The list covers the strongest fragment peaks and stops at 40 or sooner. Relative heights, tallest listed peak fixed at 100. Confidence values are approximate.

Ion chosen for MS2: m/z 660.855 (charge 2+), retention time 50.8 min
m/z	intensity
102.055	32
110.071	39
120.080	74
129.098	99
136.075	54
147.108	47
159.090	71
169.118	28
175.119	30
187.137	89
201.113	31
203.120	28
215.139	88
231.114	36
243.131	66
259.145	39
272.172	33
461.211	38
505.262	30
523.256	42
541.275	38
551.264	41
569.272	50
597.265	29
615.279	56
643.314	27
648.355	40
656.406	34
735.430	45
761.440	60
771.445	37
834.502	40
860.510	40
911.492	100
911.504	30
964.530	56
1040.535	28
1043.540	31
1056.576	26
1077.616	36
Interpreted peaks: {"648.355": "y6", "761.440": "y7", "860.510": "y8", "231.114": "b2", "461.211": "b4", "203.120": "a2", "102.055": "imm(E)", "120.080": "imm(F)"}
Call: (+26)-FGTEVITETVAK (very low, 35%) / another sequence or form (moderate, 65%)
Measured neutral mass: 1319.695 Da

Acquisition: Proteolytic enzyme: trypsin.